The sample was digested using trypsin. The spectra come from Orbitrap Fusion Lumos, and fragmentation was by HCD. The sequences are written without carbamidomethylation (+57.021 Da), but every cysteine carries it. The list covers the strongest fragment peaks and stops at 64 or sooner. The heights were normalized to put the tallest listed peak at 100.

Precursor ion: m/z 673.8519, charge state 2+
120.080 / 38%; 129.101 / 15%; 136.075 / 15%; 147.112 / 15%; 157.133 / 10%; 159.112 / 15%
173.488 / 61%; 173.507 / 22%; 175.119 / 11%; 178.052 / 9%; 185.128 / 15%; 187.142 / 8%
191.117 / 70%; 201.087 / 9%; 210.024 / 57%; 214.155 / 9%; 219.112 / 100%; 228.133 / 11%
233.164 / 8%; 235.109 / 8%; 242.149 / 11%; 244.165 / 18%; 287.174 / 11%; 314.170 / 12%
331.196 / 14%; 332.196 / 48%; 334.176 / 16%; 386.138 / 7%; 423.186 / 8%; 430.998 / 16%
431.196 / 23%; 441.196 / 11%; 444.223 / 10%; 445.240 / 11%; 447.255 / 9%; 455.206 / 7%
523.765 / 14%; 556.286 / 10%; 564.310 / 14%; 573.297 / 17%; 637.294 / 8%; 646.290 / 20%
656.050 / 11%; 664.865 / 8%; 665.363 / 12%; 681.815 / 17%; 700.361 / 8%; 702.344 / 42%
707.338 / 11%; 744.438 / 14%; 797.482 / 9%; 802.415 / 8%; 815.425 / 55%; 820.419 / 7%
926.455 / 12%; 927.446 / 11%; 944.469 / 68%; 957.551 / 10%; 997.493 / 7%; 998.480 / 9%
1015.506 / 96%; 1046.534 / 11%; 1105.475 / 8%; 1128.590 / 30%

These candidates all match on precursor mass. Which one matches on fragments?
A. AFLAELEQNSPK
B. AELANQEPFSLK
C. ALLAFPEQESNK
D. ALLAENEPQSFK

A

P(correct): 0.99
Marked peaks:
120.080 immonium F
129.101 y1-H2O
147.112 y1
157.133 internal LA-CO
185.128 internal LA
191.117 a2
201.087 internal AE
219.112 b2
244.165 y2
314.170 y3-NH3
331.196 y3
332.196 b3
445.240 y4
556.286 y10-NH3^2
573.297 y5
702.344 y6
815.425 y7
926.455 y8-H2O
927.446 y8-NH3
944.469 y8
997.493 y9-H2O
998.480 b9-H2O
1015.506 y9
1128.590 y10